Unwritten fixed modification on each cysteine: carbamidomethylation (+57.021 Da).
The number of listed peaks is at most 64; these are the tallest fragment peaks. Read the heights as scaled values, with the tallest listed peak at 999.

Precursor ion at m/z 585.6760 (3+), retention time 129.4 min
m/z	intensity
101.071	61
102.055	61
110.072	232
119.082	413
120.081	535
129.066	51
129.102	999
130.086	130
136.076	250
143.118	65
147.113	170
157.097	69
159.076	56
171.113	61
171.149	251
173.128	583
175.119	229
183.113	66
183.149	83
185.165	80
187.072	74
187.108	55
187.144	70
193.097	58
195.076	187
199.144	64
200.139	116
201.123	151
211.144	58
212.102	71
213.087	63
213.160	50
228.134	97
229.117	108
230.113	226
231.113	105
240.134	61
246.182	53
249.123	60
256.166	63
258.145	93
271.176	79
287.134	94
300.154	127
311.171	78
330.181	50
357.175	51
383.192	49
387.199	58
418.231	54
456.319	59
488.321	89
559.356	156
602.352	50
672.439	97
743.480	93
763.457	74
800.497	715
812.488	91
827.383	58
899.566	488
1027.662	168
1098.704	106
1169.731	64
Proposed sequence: TQGAVEAAKVGALASLIR (near certain, 99%)
Calculated mass: 1754.0050 Da
Mass error: +0.6 ppm
Cleavages seen: 12 of 17
Source protein: Carboxypeptidase Q (CPQ, Q9Y646)
Location: 188-205
Protein's organism: Homo sapiens
Precursor neutral mass: 1754.006 Da
Marked peaks: 175.119 is y1+ | 488.321 is y4+ | 559.356 is y5+ | 672.439 is y6+ | 743.480 is y7+ | 800.497 is y8+ | 899.566 is y9+ | 1027.662 is y10+ | 1098.704 is y11+ | 1169.731 is y12+ | 763.457 is y16++ | 230.113 is b2+ | 287.134 is b3+ | 271.176 is y2-NH3+ | 212.102 is b2-H2O+ | 213.087 is b2-NH3+ | 228.134 is int GAV | 256.166 is int ALA | 300.154 is int AVE | 357.175 is int GAVE | 101.071 is imm Q | 102.055 is imm E

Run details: The material is from Homo sapiens. Recorded for this sample: material: primary fibroblasts; treatment: interleukin 1-beta; extract: cytoplasmic fraction; method: Q Exactive, data-dependent, label-free. The proteins were cleaved with trypsin. Fragmentation was done with HCD.